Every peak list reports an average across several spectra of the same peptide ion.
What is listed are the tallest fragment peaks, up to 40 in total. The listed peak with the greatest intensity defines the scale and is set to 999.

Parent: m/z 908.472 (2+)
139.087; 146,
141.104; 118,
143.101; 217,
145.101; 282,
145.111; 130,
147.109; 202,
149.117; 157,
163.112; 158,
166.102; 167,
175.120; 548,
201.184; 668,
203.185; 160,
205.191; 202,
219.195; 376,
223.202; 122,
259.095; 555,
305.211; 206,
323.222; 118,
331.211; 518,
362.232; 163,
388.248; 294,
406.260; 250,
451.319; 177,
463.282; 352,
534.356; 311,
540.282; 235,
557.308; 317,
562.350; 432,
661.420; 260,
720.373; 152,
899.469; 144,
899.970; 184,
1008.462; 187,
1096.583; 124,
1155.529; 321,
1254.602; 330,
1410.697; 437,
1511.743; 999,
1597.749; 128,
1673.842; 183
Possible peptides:
1. [+304.2054]-TGVVFC[+57.0215]QYPEGVR: 0.99
Mods: an iTRAQ 8-plex tag on the N-terminus and carbamidomethylation on C6
Formula: C74[13C]7H126N21[15N]O23S
Theoretical neutral mass: 1814.9292 Da
Explained intensity: 48%
Protein's organism: Escherichia coli
Fragment assignments:
mz,ion
175.120,y1
305.211,tag ion
331.211,y3
406.260,b1
463.282,b2
534.356,a3
540.282,y5-NH3
557.308,y5
562.350,b3
661.420,b4
720.373,y6
899.469,precursor-H2O++
899.970,precursor-NH3++
1008.462,y8
1096.583,b7
1155.529,y9
1254.602,y10
1410.697,y12

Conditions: In terms of species, the sample is from Escherichia coli. Fragmentation: HCD.